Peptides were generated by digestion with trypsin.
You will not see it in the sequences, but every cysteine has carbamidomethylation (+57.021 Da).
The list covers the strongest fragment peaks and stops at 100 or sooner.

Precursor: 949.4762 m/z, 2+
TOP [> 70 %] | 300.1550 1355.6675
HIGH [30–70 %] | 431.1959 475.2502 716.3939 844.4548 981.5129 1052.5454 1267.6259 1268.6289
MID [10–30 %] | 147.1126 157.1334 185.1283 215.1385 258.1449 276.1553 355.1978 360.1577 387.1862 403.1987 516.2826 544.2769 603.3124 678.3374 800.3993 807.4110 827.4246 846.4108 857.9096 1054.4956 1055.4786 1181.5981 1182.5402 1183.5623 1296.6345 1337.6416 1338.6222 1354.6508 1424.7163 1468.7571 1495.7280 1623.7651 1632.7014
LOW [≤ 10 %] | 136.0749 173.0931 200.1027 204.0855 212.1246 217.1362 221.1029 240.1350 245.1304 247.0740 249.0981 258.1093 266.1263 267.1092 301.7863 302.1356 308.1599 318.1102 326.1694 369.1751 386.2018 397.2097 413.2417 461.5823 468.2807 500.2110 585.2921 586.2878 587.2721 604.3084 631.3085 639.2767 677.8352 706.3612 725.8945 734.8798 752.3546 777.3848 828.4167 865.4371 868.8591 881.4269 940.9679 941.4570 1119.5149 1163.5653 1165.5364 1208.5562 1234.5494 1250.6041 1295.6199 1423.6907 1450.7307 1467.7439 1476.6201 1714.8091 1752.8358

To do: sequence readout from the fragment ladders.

The precursor at m/z 949.4762 with charge 2+ has a neutral mass of 1896.938 Da.

Reading the y ions from the C-terminus, with water plus a proton (19.018) as the start:
y1 147.1126: +128.0948 = K
y2 276.1553: +129.0427 = E
y4 475.2502: +199.0949 = perhaps A + Q (order unknown)
y5 603.3124: +128.0622 = Q
y6 716.3939: +113.0815 = L/I
y7 844.4548: +128.0609 = Q
y8 981.5129: +137.0581 = H
y9 1052.5454: +71.0325 = A
y11 1267.6259: +215.0805 = perhaps N + T, or Q + S (order unknown)
y12 1354.6508: +87.0249 = S
y13 1467.7439: +113.0931 = L/I
From the final y ion to the full peptide (MH+): 430.20 = residues not identified by this step

Series: b; read from: N-terminus; start: a proton (1.007):
b2 185.1283: +184.1210 = perhaps A + L/I (order unknown)
b3 300.1550: +115.0267 = D
b4 431.1959: +131.0409 = M
b5 544.2769: +113.0810 = L/I
b6 631.3085: +87.0316 = S
b8 846.4108: +215.1023 = perhaps N + T, or Q + S (order unknown)
b10 1054.4956: +208.0848 = perhaps A + H (order unknown)
b11 1182.5402: +128.0446 = Q
b12 1295.6199: +113.0797 = L/I
b13 1423.6907: +128.0708 = Q

So far the sequence reads (184.1210 Da)DMLS(215.1023 Da)AHQLQ(199.0949 Da)EK, with masses in place of the unread parts. L stands for leucine or isoleucine, which have the same mass.

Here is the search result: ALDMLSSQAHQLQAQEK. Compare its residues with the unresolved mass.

184.1210 Da is AL, whose residues add up to 184.121.
215.1023 Da is SQ, whose residues add up to 215.091.
199.0949 Da is AQ, whose residues add up to 199.096.
Its calculated mass is 1896.936 Da, and the precursor gives 1896.938.

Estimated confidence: 99%
Assignments:
ion	m/z
y_1	147.1126
y_2	276.1553
y_4	475.2502
y_5	603.3124
y_6	716.3939
y_7	844.4548
y_8	981.5129
y_9	1052.5454
y_11	1267.6259
y_12	1354.6508
y_12 2+	677.8352
y_13	1467.7439
b_2	185.1283
b_3	300.1550
b_4	431.1959
b_5	544.2769
b_6	631.3085
b_8	846.4108
b_10	1054.4956
b_11	1182.5402
b_12	1295.6199
b_13	1423.6907
y_2-H2O	258.1449
y_3-H2O	386.2018
y_3-NH3	387.1862
y_5-H2O	585.2921
y_5-NH3	586.2878
y_7-NH3	827.4246
y_10-NH3	1163.5653
y_11-NH3	1250.6041
y_12-NH3	1337.6416
y_13-NH3	1450.7307
b_11-NH3	1165.5364
a_2	157.1334
a_4	403.1987
a_5	516.2826
p-NH3 2+	940.9679
internal QA	200.1027
internal ML-CO	217.1362
internal ML	245.1304
internal DM	247.0740
internal QE	258.1093
internal HQ	266.1263
internal LDM	360.1577
y_11 M+1	1268.6289